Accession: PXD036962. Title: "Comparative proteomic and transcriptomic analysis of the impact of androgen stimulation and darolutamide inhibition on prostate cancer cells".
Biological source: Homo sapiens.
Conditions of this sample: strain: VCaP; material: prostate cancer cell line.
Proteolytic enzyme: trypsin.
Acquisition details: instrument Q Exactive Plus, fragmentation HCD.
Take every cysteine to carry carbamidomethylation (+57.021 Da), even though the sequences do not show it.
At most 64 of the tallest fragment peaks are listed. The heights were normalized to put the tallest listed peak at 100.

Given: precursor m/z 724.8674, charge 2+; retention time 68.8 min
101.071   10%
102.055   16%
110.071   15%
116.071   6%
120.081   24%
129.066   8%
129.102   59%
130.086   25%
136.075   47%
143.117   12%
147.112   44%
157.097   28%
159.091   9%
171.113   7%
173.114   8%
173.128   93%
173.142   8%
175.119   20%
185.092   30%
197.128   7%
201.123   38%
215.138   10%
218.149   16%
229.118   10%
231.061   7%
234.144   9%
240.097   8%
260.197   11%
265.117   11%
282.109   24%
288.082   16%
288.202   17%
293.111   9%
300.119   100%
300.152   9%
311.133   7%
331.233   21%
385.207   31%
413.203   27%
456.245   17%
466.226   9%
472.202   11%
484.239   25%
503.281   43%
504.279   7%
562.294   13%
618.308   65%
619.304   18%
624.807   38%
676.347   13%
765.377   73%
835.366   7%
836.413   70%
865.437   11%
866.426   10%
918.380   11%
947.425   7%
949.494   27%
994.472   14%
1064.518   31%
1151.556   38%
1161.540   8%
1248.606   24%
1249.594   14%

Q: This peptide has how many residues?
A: Length: 14 residues.

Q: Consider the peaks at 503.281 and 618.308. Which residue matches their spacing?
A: Measured gap 115.027 versus residue mass 115.027: a match to asparagine (N) with deamidation.

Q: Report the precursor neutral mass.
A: Neutral mass = 2 × (m/z − 1.00728) = 1447.720 Da.

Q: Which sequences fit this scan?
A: SLPSDLAFN[+0.9840]GDLAK
Reliability: high, 99%
Alternatives: none found

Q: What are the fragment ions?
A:
ion	m/z
imm F	120.081
y1-H2O	129.102
y1-NH3	130.086
y1	147.112
internal PS-CO	157.097
a2	173.128
internal PS	185.092
b2	201.123
y2	218.149
internal DL	229.118
internal PSD-H2O	282.109
internal N[+0.9840]GD	288.082
internal PSD	300.119
internal DLA	300.152
y3	331.233
b4	385.207
internal LPSD	413.203
internal PSDLA	484.239
y5	503.281
y6	618.308
y12 2+	624.807
y7	765.377
y8	836.413
y9	949.494
y10	1064.518
y11	1151.556
y12	1248.606

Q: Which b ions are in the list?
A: b2 and b4.

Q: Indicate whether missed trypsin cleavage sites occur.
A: No, none.

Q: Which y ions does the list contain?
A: y1, y2, y3, y5, y6, y7, y8, y9, y10, y11 and y12.

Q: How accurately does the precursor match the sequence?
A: The calculated m/z comes out at 724.8670, for an error of +0.5 ppm.